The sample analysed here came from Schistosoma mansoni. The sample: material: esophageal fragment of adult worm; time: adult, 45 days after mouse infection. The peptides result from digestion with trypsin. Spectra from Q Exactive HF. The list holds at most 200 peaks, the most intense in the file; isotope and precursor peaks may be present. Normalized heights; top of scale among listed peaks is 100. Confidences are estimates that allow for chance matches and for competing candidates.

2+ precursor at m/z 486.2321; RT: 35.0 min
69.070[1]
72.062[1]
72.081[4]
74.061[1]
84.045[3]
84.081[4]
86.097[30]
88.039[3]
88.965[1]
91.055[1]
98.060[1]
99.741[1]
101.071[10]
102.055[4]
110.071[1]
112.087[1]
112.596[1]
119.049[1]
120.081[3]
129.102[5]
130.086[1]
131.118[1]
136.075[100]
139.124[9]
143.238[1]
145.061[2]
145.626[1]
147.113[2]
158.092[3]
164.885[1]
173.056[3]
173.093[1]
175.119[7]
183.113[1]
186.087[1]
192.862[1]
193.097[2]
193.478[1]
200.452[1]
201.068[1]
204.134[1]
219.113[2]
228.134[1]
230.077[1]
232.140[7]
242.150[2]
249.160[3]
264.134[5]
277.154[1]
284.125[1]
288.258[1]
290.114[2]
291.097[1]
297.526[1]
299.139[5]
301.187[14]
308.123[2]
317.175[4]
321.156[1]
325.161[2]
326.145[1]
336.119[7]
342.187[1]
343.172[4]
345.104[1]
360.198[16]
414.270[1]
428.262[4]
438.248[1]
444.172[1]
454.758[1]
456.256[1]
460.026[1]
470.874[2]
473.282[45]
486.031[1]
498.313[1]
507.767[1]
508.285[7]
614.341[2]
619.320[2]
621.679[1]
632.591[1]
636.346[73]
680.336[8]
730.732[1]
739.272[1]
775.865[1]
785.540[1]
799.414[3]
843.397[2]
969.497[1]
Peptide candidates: {"DGYYIQGR": "99%"}
Molecular formula: C43H62N12O14; Monoisotopic mass: 970.4508 Da; Mass error: -1.2 ppm; Matched intensity: 71%; Protein: GTP-binding nuclear protein (G4V793); Residues: 76-83
Ions assigned: 175.119 y1, 232.140 y2, 360.198 y3, 473.282 y4, 636.346 y5, 799.414 y6, 173.056 b2, 336.119 b3, 158.092 y1-NH3, 342.187 y3-H2O, 343.172 y3-NH3, 456.256 y4-NH3, 619.320 y5-NH3, 88.039 a1, 145.061 a2, 308.123 a3, 186.087 internal QG, 242.150 internal IQ, 249.160 internal YI-CO, 277.154 internal YI, 84.045 imm Q-NH3, 86.097 imm L/I, 101.071 imm Q, 112.087 imm R-NH3, 136.075 imm Y